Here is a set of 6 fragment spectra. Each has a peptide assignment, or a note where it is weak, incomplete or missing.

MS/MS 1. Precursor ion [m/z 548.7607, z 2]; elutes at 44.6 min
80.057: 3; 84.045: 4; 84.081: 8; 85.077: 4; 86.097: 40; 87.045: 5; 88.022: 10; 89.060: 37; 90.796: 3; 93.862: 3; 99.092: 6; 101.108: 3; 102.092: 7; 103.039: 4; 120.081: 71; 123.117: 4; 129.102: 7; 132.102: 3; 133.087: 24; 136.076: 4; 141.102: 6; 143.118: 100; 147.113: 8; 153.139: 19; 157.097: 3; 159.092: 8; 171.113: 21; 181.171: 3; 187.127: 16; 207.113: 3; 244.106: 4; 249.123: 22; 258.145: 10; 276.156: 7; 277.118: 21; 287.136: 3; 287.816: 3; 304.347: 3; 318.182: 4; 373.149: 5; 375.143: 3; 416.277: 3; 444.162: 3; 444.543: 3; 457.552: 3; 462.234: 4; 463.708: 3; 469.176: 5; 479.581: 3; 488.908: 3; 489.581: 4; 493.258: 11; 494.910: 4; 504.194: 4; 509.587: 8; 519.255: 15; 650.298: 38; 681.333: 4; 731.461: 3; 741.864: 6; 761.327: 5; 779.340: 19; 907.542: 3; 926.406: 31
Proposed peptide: GIFEMGWEK, 99%
Assigned peaks:
80.057: 3 [?]; 84.045: 4 [immonium E-H2O]; 84.081: 8 [immonium K-NH3]; 85.077: 4 [?]; 86.097: 40 [immonium L/I]; 87.045: 5 [?]; 88.022: 10 [?]; 89.060: 37 [?]; 90.796: 3 [?]; 93.862: 3 [?]; 99.092: 6 [?]; 101.108: 3 [immonium K]; 102.092: 7 [?]; 103.039: 4 [?]; 120.081: 71 [immonium F]; 123.117: 4 [?]; 129.102: 7 [y1-H2O]; 132.102: 3 [?]; 133.087: 24 [?]; 136.076: 4 [?]; 141.102: 6 [?]; 143.118: 100 [a2]; 147.113: 8 [y1]; 153.139: 19 [?]; 157.097: 3 [?]; 159.092: 8 [immonium W]; 171.113: 21 [b2]; 181.171: 3 [?]; 187.127: 16 [?]; 207.113: 3 [?]; 244.106: 4 [internal-GW]; 249.123: 22 [internal-FE-CO]; 258.145: 10 [y2-H2O]; 276.156: 7 [y2]; 277.118: 21 [internal-FE]; 287.136: 3 [?]; 287.816: 3 [?]; 304.347: 3 [?]; 318.182: 4 [b3]; 373.149: 5 [internal-GWE]; 375.143: 3 [?]; 416.277: 3 [?]; 444.162: 3 [?]; 444.543: 3 [?]; 457.552: 3 [?]; 462.234: 4 [y3]; 463.708: 3 [y7++]; 469.176: 5 [?]; 479.581: 3 [?]; 488.908: 3 [?]; 489.581: 4 [?]; 493.258: 11 [?]; 494.910: 4 [?]; 504.194: 4 [internal-EMGW]; 509.587: 8 [?]; 519.255: 15 [y4]; 650.298: 38 [y5]; 681.333: 4 [?]; 731.461: 3 [?]; 741.864: 6 [?]; 761.327: 5 [y6-H2O]; 779.340: 19 [y6]; 907.542: 3 [?]; 926.406: 31 [y7]

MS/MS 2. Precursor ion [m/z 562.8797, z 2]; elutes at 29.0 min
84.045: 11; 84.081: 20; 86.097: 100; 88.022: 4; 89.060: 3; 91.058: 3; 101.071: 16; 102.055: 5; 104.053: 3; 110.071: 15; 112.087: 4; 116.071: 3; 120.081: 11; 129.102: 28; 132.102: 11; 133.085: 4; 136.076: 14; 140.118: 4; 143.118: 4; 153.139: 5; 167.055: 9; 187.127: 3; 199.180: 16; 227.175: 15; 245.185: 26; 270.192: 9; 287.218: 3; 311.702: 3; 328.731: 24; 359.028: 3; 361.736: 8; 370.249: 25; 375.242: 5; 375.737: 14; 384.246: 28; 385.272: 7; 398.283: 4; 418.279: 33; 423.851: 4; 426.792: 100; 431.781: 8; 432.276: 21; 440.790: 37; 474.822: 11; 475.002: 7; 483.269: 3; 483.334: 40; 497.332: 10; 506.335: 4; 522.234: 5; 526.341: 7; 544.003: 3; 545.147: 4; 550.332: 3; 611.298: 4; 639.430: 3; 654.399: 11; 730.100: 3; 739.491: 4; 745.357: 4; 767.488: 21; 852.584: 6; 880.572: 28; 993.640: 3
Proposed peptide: RIKQQLLLI, 75%; alternatively LRIKQQLLL, 25%
Another sequence also explains some of the peaks.
Assigned peaks, taking the likeliest candidate:
84.045: 11 [immonium Q-NH3]; 84.081: 20 [immonium K-NH3]; 86.097: 100 [immonium L/I]; 88.022: 4 [?]; 89.060: 3 [?]; 91.058: 3 [?]; 101.071: 16 [immonium Q]; 102.055: 5 [?]; 104.053: 3 [?]; 110.071: 15 [?]; 112.087: 4 [immonium R-NH3]; 116.071: 3 [?]; 120.081: 11 [?]; 129.102: 28 [?]; 132.102: 11 [y1]; 133.085: 4 [?]; 136.076: 14 [?]; 140.118: 4 [?]; 143.118: 4 [?]; 153.139: 5 [?]; 167.055: 9 [?]; 187.127: 3 [?]; 199.180: 16 [?]; 227.175: 15 [y2-H2O]; 245.185: 26 [y2]; 270.192: 9 [b2]; 287.218: 3 [?]; 311.702: 3 [?]; 328.731: 24 [?]; 359.028: 3 [?]; 361.736: 8 [?]; 370.249: 25 [?]; 375.242: 5 [b6-H2O++]; 375.737: 14 [b6-NH3++]; 384.246: 28 [b6++]; 385.272: 7 [?]; 398.283: 4 [b3]; 418.279: 33 [?]; 423.851: 4 [?]; 426.792: 100 [?]; 431.781: 8 [b7-H2O++]; 432.276: 21 [b7-NH3++]; 440.790: 37 [b7++]; 474.822: 11 [?]; 475.002: 7 [?]; 483.269: 3 [?]; 483.334: 40 [?]; 497.332: 10 [b8++]; 506.335: 4 [?]; 522.234: 5 [?]; 526.341: 7 [b4]; 544.003: 3 [?]; 545.147: 4 [?]; 550.332: 3 [?]; 611.298: 4 [?]; 639.430: 3 [?]; 654.399: 11 [b5]; 730.100: 3 [?]; 739.491: 4 [a6]; 745.357: 4 [?]; 767.488: 21 [b6]; 852.584: 6 [?]; 880.572: 28 [b7]; 993.640: 3 [b8]

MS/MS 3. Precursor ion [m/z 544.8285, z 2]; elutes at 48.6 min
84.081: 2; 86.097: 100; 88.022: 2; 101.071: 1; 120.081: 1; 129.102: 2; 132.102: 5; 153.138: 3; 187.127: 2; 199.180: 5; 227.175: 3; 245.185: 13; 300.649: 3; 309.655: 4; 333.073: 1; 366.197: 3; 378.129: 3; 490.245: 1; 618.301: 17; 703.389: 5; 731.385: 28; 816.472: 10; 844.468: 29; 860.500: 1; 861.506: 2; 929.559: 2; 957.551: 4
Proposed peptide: RMTTQLLLL, 98%
Assigned peaks:
84.081: 2 [?]; 86.097: 100 [immonium L/I]; 88.022: 2 [?]; 101.071: 1 [immonium Q]; 120.081: 1 [?]; 129.102: 2 [?]; 132.102: 5 [y1]; 153.138: 3 [?]; 187.127: 2 [?]; 199.180: 5 [?]; 227.175: 3 [y2-H2O]; 245.185: 13 [y2]; 300.649: 3 [b5-H2O++]; 309.655: 4 [b5++]; 333.073: 1 [?]; 366.197: 3 [b6++]; 378.129: 3 [?]; 490.245: 1 [b4]; 618.301: 17 [b5]; 703.389: 5 [a6]; 731.385: 28 [b6]; 816.472: 10 [a7]; 844.468: 29 [b7]; 860.500: 1 [?]; 861.506: 2 [?]; 929.559: 2 [a8]; 957.551: 4 [b8]

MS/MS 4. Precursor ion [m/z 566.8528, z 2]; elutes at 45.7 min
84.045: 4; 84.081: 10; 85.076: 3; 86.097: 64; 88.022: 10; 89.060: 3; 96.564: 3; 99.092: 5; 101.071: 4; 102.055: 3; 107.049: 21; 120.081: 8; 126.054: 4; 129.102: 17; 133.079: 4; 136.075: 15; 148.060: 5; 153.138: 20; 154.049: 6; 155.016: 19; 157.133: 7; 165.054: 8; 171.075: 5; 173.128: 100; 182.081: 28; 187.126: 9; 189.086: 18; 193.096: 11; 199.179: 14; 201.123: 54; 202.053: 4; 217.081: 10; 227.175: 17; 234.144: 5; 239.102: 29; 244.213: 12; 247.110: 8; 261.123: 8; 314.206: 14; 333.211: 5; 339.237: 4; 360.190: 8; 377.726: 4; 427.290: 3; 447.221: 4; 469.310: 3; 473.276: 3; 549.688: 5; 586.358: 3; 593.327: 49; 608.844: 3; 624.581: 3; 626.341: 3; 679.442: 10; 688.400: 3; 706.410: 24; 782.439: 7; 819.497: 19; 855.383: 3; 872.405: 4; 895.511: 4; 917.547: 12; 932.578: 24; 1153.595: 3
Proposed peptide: TVILLPYVSK, 99%
Assigned peaks:
84.045: 4 [?]; 84.081: 10 [immonium K-NH3]; 85.076: 3 [?]; 86.097: 64 [immonium L/I]; 88.022: 10 [?]; 89.060: 3 [?]; 96.564: 3 [?]; 99.092: 5 [?]; 101.071: 4 [?]; 102.055: 3 [?]; 107.049: 21 [?]; 120.081: 8 [?]; 126.054: 4 [?]; 129.102: 17 [y1-H2O]; 133.079: 4 [?]; 136.075: 15 [immonium Y]; 148.060: 5 [?]; 153.138: 20 [?]; 154.049: 6 [?]; 155.016: 19 [?]; 157.133: 7 [?]; 165.054: 8 [?]; 171.075: 5 [?]; 173.128: 100 [a2]; 182.081: 28 [?]; 187.126: 9 [?]; 189.086: 18 [?]; 193.096: 11 [?]; 199.179: 14 [internal-IL-CO]; 201.123: 54 [b2]; 202.053: 4 [?]; 217.081: 10 [?]; 227.175: 17 [internal-IL]; 234.144: 5 [y2]; 239.102: 29 [?]; 244.213: 12 [?]; 247.110: 8 [?]; 261.123: 8 [internal-PY]; 314.206: 14 [b3]; 333.211: 5 [y3]; 339.237: 4 [?]; 360.190: 8 [internal-PYV]; 377.726: 4 [?]; 427.290: 3 [b4]; 447.221: 4 [internal-PYVS]; 469.310: 3 [?]; 473.276: 3 [internal-LPYV]; 549.688: 5 [?]; 586.358: 3 [?]; 593.327: 49 [y5]; 608.844: 3 [?]; 624.581: 3 [?]; 626.341: 3 [?]; 679.442: 10 [?]; 688.400: 3 [y6-H2O]; 706.410: 24 [y6]; 782.439: 7 [?]; 819.497: 19 [y7]; 855.383: 3 [?]; 872.405: 4 [?]; 895.511: 4 [?]; 917.547: 12 [?]; 932.578: 24 [y8]; 1153.595: 3 [?]

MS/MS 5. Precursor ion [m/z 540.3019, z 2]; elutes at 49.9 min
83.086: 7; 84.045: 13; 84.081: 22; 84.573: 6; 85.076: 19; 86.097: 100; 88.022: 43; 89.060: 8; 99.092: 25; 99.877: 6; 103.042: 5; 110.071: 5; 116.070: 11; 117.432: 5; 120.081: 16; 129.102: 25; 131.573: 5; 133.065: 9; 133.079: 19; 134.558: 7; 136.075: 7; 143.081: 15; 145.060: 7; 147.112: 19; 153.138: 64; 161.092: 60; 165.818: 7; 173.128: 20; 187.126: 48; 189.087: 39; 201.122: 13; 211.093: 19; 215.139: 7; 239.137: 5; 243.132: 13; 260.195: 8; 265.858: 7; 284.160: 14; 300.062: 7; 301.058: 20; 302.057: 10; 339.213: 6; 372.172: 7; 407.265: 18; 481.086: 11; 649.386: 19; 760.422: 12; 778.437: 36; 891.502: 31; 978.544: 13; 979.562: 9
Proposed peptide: TSLEEIFLK, 99%
Assigned peaks:
83.086: 7 [?]; 84.045: 13 [immonium E-H2O]; 84.081: 22 [immonium K-NH3]; 84.573: 6 [?]; 85.076: 19 [?]; 86.097: 100 [immonium L/I]; 88.022: 43 [?]; 89.060: 8 [?]; 99.092: 25 [?]; 99.877: 6 [?]; 103.042: 5 [?]; 110.071: 5 [?]; 116.070: 11 [?]; 117.432: 5 [?]; 120.081: 16 [immonium F]; 129.102: 25 [y1-H2O]; 131.573: 5 [?]; 133.065: 9 [?]; 133.079: 19 [?]; 134.558: 7 [?]; 136.075: 7 [?]; 143.081: 15 [?]; 145.060: 7 [?]; 147.112: 19 [y1]; 153.138: 64 [?]; 161.092: 60 [a2]; 165.818: 7 [?]; 173.128: 20 [internal-SL-CO]; 187.126: 48 [?]; 189.087: 39 [b2]; 201.122: 13 [internal-SL]; 211.093: 19 [?]; 215.139: 7 [internal-LE-CO]; 239.137: 5 [?]; 243.132: 13 [internal-LE]; 260.195: 8 [y2]; 265.858: 7 [?]; 284.160: 14 [b3-H2O]; 300.062: 7 [?]; 301.058: 20 [?]; 302.057: 10 [?]; 339.213: 6 [?]; 372.172: 7 [internal-LEE]; 407.265: 18 [y3]; 481.086: 11 [?]; 649.386: 19 [y5]; 760.422: 12 [y6-H2O]; 778.437: 36 [y6]; 891.502: 31 [y7]; 978.544: 13 [y8]; 979.562: 9 [?]

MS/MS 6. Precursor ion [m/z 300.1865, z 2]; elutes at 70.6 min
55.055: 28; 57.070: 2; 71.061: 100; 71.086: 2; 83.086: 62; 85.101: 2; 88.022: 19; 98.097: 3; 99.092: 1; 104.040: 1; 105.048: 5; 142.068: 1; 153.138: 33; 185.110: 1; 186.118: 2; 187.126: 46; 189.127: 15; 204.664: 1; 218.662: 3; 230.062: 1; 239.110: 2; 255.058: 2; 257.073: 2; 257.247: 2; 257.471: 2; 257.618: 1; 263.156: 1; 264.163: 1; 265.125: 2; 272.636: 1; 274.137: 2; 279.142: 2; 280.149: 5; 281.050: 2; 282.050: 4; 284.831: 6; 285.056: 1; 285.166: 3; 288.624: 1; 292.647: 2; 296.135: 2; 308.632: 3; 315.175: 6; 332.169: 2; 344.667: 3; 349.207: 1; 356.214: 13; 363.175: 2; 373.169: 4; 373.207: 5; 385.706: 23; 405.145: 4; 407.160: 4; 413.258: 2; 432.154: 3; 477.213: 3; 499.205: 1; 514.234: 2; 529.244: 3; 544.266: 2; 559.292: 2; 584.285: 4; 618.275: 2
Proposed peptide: unassigned

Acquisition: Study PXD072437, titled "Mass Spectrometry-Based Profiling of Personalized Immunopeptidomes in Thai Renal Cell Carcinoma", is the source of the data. The sample was taken from Homo sapiens. Immunopeptidomes of renal cell carcinoma tumours from 13 patients were profiled to find tumour-specific HLA class I ligands and neoantigens. Patient exome sequencing gave personalised protein databases. Peptides were identified by database search and de novo sequencing, and each tumour's peptides were fractionated and run as a fraction series. No protease step here; the peptides were measured undigested. The data come from Q Exactive HF.